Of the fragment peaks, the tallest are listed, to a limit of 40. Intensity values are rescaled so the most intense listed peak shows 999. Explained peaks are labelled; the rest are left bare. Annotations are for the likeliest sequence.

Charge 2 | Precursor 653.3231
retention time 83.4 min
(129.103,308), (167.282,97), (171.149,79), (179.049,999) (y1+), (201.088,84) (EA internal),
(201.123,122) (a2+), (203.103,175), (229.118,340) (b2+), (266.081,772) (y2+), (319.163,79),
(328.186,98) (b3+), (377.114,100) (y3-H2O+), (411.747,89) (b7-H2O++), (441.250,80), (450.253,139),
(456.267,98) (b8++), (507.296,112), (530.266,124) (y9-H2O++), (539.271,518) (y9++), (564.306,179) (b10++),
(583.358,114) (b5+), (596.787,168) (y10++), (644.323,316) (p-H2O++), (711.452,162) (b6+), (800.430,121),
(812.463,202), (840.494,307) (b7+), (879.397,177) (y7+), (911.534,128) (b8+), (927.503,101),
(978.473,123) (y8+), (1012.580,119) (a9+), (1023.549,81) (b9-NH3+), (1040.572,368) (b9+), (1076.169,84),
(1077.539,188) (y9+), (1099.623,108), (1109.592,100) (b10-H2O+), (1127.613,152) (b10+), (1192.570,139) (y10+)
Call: LDVVRKEAESC(cam)
Estimated confidence: 99%
Competing matches: none close
Modifications: carbamidomethylation on C11; Monoisotopic mass: 1304.6395 Da; Share of listed intensity explained: 79%; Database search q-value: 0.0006; Species: Trichoplusia ni; Order not fixed by the main ion series: none

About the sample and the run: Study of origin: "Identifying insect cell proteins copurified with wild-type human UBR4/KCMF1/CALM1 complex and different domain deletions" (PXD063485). The sample analysed here came from Trichoplusia ni. Cleavage enzyme: Asp-N. For these measurements the instrument was Orbitrap Exploris 480 and fragmentation was done by HCD.